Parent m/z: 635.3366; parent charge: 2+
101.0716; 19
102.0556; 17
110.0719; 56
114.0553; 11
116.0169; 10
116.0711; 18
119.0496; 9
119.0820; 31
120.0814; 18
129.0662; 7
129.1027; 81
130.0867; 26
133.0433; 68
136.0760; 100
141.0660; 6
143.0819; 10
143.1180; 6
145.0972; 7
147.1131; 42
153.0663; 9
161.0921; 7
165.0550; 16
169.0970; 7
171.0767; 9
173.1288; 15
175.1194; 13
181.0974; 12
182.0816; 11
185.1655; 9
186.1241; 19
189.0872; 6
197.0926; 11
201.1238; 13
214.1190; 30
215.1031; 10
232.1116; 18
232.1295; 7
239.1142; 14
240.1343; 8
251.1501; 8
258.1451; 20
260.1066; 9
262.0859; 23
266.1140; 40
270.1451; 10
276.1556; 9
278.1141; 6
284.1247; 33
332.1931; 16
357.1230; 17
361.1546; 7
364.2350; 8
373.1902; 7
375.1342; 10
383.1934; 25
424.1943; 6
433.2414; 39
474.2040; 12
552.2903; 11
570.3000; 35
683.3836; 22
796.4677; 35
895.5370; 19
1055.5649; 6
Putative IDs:
1. (ac)-ATC(cam)VLLHTGQK: 99%
Mods: acetylation on the N-terminus and carbamidomethylation on C3
Elemental formula: C54H92N16O17S
Monoisotopic mass: 1268.6547 Da
Intensity explained: 49%
Backbone bonds with an ion: 9 of 10
Peak annotations: {"y1": 147.1131, "y3": 332.1931, "y4": 433.2414, "y5": 570.3000, "y6": 683.3836, "y7": 796.4677, "y8": 895.5370, "y9": 1055.5649, "b1": 114.0553, "b2": 215.1031, "b3": 375.1342, "b4": 474.2040, "y1-H2O": 129.1027, "y1-NH3": 130.0867, "y2-NH3": 258.1451, "y5-H2O": 552.2903, "b2-H2O": 197.0926, "b3-H2O": 357.1230, "TC(cam)V internal": 361.1546, "LLH internal": 364.2350, "C(cam)VL internal": 373.1902, "HTGQ internal": 424.1943, "imm(Q)": 101.0716, "imm(H)": 110.0719, "imm(C(cam))": 133.0433}

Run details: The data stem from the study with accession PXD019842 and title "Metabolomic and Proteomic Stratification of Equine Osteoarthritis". The sample under study is from Equus caballus. Experimental condition: material: synovial fluid; extract: native (no depletion). Proteins were proteolysed with trypsin. Instrument used: Q Exactive.